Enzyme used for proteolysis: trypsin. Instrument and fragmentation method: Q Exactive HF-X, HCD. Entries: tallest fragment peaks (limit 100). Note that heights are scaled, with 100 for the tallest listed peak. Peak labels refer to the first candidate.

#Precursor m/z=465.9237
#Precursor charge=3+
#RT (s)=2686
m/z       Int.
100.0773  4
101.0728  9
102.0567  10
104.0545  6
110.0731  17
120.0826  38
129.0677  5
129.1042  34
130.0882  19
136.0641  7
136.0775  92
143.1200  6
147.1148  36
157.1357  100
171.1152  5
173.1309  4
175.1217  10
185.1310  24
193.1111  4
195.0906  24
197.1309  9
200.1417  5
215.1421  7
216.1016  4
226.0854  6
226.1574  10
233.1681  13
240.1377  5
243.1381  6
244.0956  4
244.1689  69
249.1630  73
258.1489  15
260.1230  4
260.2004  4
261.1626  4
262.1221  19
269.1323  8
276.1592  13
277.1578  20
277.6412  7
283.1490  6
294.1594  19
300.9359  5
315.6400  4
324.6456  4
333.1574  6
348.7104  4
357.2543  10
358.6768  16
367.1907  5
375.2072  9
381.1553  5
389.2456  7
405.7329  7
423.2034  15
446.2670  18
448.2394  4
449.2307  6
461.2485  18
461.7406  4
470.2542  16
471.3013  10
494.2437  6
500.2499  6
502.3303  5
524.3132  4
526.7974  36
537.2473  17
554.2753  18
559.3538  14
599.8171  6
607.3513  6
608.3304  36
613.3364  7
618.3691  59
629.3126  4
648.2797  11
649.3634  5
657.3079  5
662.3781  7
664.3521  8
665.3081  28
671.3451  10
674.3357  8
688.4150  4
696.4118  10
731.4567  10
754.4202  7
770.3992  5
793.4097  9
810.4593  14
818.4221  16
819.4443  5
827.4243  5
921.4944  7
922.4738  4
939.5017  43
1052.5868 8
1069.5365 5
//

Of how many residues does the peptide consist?
Peptide length = 12 residues.

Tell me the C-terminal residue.
K, that is, lysine.

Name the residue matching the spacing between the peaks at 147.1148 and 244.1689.
The gap is 97.0541, which matches proline (P), residue mass 97.0528.

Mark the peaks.
147.1148 y1; 244.1689 y2; 357.2543 y3; 471.3013 y4; 618.3691 y5; 731.4567 y6; 195.0906 b2; 294.1594 b3; 423.2034 b4; 537.2473 b5; 269.1323 b5(2+); 665.3081 b6; 333.1574 b6(2+); 129.1042 y1-18; 130.0882 y1-17; 226.1574 y2-18; 260.1230 b5-18(2+); 648.2797 b6-17; 324.6456 b6-17(2+); 375.2072 int. IFN; 101.0728 imm(Q); 102.0567 imm(E); 110.0731 imm(H); 120.0826 imm(F)

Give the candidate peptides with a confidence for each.
GHVENQIFNLPK
Conf.: near certain
Runners-up: nothing close